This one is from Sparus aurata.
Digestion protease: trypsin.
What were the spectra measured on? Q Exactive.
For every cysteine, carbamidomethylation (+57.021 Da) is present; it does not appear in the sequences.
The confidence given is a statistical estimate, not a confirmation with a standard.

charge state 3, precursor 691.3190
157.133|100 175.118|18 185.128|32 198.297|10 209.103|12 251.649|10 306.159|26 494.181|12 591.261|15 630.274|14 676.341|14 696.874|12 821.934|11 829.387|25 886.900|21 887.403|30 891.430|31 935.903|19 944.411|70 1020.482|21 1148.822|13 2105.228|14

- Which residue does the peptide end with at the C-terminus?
  Arginine, i.e. R.

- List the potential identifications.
  #1 AIDDENRTHESQIQEMR: 0.99

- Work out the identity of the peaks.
  157.133 → a2
175.118 → y1
185.128 → b2
306.159 → y2
591.261 → b10++
676.341 → y5
829.387 → y13++
886.900 → y14++
887.403 → y14++ isotope
891.430 → y7
935.903 → y15-NH3++
944.411 → y15++
1020.482 → y8

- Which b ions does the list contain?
  b2 and b10.

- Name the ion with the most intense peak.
  m/z 157.133 is labelled a2, which refers to the first 2 residues (AI), charge 1+, minus CO.

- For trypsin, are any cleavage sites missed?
  Count: 1. Location: after R7.

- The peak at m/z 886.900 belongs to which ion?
  m/z 886.900 is labelled y14++, which refers to the last 14 residues (DENRTHESQIQEMR), charge 2+.